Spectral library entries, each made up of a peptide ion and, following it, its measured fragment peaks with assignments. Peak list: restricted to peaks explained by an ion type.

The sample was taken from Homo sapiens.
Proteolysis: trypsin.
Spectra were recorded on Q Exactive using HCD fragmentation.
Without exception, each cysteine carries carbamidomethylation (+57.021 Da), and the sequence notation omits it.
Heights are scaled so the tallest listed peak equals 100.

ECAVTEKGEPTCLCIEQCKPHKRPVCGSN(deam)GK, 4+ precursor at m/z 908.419
129.102 41 y1-H2O
133.043 18 imm(C(cam))
147.113 8 y1
186.124 9 y2-H2O
204.134 66 y2
272.069 28 b2-H2O
290.080 36 b2
319.160 8 y3
343.106 59 b3-H2O
361.117 42 b3
414.180 14 internal PVCG
442.175 16 b4-H2O
460.186 12 b4
543.223 9 b5-H2O
669.342 20 y12²⁺
719.345 9 y18³⁺
813.402 11 y14²⁺
819.372 9 y8
868.925 9 y15-NH3²⁺
876.414 33 y22³⁺
903.923 43 prec-H2O⁴⁺
904.170 96 prec-NH3⁴⁺
904.420 100 prec-NH3⁴⁺ M+1
932.943 8 y16-H2O²⁺
933.439 10 y16-NH3²⁺
941.954 29 y16²⁺
975.460 8 y9
981.136 14 y25³⁺
986.424 22 b9-H2O
998.494 28 y17²⁺
1004.435 25 b9
1057.831 25 y27³⁺
1078.510 38 y18²⁺
1090.848 9 y28³⁺
1091.188 22 y28³⁺ M+1
1114.530 21 y29³⁺
1135.051 14 y19²⁺
1143.187 9 b29³⁺
1215.069 11 y20²⁺
1305.596 9 y22-NH3²⁺
1314.126 18 y22²⁺
1337.670 9 y12
1407.142 11 y24²⁺
Match probability: 0.98